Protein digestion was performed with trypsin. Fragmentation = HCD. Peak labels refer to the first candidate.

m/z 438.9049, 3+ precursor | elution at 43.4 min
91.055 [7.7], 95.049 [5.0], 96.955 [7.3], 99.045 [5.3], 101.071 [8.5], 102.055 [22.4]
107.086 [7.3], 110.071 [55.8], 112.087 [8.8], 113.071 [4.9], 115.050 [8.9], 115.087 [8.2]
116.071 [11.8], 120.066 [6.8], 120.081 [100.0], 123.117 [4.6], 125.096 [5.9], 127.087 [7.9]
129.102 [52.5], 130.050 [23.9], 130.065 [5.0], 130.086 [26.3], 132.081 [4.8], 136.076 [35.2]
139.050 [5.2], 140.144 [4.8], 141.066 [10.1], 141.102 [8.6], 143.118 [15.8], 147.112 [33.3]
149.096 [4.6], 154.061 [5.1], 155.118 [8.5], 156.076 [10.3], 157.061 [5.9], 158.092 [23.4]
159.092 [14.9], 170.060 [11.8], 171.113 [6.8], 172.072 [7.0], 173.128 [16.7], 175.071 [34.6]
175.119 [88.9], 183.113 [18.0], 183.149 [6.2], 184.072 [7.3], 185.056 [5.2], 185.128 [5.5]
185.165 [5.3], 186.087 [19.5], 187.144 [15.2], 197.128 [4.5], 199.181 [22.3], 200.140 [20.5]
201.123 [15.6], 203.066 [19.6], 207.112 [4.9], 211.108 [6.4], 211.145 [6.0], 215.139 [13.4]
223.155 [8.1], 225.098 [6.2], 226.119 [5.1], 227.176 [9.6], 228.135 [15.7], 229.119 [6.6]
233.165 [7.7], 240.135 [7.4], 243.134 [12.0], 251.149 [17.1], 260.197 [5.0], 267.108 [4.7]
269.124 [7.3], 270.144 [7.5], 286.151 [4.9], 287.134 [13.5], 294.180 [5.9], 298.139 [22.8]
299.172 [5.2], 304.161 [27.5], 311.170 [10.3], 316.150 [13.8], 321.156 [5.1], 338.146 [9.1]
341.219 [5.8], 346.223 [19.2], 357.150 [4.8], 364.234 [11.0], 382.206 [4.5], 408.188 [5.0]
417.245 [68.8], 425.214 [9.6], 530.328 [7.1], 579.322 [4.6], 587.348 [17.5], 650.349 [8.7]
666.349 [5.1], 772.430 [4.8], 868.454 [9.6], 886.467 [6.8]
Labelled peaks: {"175.119": "y1+ +R", "304.161": "y2+ +E", "417.245": "y3+ +I", "530.328": "y4+ +L", "587.348": "y5+ +G", "294.180": "y5++", "772.430": "y7+ +AN", "886.467": "y8+ +N", "203.066": "b2+ +DS", "316.150": "b3+ +L", "158.092": "y1-NH3+", "286.151": "y2-H2O+", "287.134": "y2-NH3+", "868.454": "y8-H2O+", "185.056": "b2-H2O+", "298.139": "b3-H2O+", "175.071": "a2+", "299.172": "internal INA", "341.219": "internal LIN", "357.150": "internal NANG", "102.055": "E immonium", "112.087": "R-NH3 immonium"}
Rank 1: DSLINANGLIER
Probability: 0.50
Not ruled out: DSLINANGIIER - 0.50